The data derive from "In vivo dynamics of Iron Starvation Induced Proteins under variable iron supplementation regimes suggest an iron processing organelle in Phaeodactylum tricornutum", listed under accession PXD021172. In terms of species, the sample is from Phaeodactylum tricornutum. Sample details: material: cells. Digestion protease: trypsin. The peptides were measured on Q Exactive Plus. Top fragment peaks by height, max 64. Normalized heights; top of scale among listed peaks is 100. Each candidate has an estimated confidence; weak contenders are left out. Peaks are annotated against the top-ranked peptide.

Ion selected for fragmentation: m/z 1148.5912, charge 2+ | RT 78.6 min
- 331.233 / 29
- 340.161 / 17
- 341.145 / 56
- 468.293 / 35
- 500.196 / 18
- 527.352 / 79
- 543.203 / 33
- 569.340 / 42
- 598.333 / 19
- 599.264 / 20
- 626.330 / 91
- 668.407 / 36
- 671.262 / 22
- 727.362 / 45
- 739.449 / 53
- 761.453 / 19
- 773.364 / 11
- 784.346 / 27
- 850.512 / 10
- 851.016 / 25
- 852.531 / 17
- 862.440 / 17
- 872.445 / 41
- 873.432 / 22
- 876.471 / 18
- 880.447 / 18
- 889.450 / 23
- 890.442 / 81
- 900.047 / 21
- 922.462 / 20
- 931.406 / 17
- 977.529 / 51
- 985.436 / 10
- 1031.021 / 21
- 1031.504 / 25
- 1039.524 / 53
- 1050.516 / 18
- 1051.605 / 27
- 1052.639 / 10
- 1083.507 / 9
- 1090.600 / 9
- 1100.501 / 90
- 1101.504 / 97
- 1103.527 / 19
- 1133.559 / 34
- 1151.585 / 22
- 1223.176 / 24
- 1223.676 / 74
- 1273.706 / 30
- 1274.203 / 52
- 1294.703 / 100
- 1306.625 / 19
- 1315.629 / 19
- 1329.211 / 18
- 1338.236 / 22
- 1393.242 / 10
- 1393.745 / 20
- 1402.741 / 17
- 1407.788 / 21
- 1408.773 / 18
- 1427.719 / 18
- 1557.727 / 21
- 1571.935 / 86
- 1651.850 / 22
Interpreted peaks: y3 +AIK 331.23, y5 +PV 527.35, y7 +SF 761.45, y8 +D 876.47, y9 +T 977.53, y10 +I 1090.60, y12 +FG 1294.70, y13 +I 1407.79, y19++ 1039.52, y19-NH3++ 1031.02, b9-NH3 985.44
Match: AFPENSDQIFGITDSFPVAIK - 0.90
Molecular formula: C106H158N24O33; Monoisotopic mass: 2295.1423 Da; Error: +11.1 ppm; Explained intensity: 20%; Bond coverage: 9 of 20; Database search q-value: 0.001; Protein: Plastid lipid-associated protein/fibrillin conserved domain-containing protein (PTTT1_LOCUS7408, A0A8J9RZW3); Species: Phaeodactylum tricornutum